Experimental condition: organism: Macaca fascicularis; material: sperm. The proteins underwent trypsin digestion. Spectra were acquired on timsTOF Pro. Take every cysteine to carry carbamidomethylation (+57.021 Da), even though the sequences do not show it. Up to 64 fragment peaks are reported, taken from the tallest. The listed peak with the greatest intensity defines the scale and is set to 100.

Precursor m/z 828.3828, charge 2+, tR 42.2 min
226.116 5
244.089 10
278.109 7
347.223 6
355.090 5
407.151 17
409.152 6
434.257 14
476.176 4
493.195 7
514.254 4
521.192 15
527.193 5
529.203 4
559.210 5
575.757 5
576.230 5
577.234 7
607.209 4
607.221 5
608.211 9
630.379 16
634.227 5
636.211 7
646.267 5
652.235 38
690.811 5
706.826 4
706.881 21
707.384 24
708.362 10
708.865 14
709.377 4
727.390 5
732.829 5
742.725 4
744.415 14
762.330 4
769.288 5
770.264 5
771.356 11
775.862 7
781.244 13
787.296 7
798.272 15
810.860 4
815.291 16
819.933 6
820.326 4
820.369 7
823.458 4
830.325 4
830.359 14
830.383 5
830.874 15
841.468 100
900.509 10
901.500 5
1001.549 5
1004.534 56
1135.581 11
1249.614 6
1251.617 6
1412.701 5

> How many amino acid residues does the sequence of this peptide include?
14 residues.

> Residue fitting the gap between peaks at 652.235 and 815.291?
The spacing of 163.056 matches tyrosine (Y), whose residue mass is 163.063.

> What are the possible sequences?
* DQYNMYPNPVSLSK (prob. 99%)

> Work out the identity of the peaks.
y(3) +LSK (347.223), y(4) +S (434.257), y(6) +PV (630.379), y(7) +N (744.415), y(8) +P (841.468), y(9) +Y (1004.534), y(10) +M (1135.581), y(11) +N (1249.614), y(12) +Y (1412.701), b(2) +DQ (244.089), b(3) +Y (407.151), b(4) +N (521.192), b(5) +M (652.235), b(6) +Y (815.291), y(7)-17 (727.390), y(8)-18 (823.458), b(5)-18 (634.227), b(6)-17 (798.272), a(6) (787.296), int YN (278.109), int YNM (409.152)